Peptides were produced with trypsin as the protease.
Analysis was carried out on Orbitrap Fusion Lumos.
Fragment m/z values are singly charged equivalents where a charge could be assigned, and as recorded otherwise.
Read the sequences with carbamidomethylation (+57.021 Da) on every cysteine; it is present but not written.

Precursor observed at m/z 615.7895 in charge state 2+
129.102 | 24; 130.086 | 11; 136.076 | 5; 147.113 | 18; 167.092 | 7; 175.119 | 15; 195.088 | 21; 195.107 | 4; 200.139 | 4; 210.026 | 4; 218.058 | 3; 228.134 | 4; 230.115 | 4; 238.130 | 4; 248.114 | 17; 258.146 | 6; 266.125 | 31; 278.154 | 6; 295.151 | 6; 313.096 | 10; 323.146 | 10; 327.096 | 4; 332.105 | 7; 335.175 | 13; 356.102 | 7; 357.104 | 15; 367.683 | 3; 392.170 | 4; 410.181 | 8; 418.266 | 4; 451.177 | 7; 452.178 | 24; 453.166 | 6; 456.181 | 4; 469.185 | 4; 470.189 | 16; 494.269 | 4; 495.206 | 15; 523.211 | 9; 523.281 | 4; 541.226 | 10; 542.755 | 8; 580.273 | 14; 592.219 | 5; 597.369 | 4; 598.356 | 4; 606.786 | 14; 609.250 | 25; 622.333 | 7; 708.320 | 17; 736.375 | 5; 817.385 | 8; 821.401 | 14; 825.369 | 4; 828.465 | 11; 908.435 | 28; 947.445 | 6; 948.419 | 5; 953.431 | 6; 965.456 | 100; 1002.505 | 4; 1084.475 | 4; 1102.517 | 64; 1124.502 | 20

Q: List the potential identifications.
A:
- AGHGSLVNCGMK: 0.99

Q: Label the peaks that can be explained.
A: 129.102 (y1-H2O), 130.086 (y1-NH3), 147.113 (y1), 167.092 (int GH-CO), 195.088 (int GH), 218.058 (int CG), 238.130 (a3), 248.114 (b3-H2O), 258.146 (int GSL), 266.125 (b3), 278.154 (y2), 295.151 (a4), 323.146 (b4), 332.105 (int NCG), 335.175 (y3), 392.170 (b5-H2O), 410.181 (b5), 495.206 (y4), 542.755 (y10-H2O++), 580.273 (y11++), 592.219 (y5-NH3), 606.786 (parent-H2O++), 609.250 (y5), 622.333 (b7), 708.320 (y6), 736.375 (b8), 821.401 (y7), 908.435 (y8), 947.445 (y9-H2O), 953.431 (b10), 965.456 (y9), 1084.475 (b11), 1102.517 (y10)